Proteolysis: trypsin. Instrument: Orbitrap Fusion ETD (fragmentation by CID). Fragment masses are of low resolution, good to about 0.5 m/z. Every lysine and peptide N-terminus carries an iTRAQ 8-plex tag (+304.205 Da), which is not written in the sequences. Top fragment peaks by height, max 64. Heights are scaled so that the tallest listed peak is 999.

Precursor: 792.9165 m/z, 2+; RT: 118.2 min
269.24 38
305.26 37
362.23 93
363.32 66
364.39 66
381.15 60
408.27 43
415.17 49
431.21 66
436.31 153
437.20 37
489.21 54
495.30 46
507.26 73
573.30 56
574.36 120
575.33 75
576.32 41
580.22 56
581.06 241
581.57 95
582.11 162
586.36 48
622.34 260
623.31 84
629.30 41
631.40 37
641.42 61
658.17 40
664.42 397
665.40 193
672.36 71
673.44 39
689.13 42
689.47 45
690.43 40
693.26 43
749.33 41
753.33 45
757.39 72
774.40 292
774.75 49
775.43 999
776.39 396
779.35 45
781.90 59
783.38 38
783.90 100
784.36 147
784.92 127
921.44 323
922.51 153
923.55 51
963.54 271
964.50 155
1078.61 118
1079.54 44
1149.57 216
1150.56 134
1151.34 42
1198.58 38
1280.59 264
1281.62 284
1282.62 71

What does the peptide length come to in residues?
It contains 11 residues.

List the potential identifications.
MADALDNYVIR
Assignment confidence: 99%
Close rivals: nothing close

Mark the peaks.
664.42 y5; 779.35 y6; 963.54 y8; 1078.61 y9; 1149.57 y10; 436.31 b1; 507.26 b2; 622.34 b3; 693.26 b4; 921.44 b6; 1198.58 b8; 489.21 b2-H2O; 1280.59 b9-NH3; 408.27 a1; 783.90 parent-H2O²⁺; 437.20 b1+i; 623.31 b3+i; 922.51 b6+i; 964.50 y8+i; 1079.54 y9+i; 1150.56 y10+i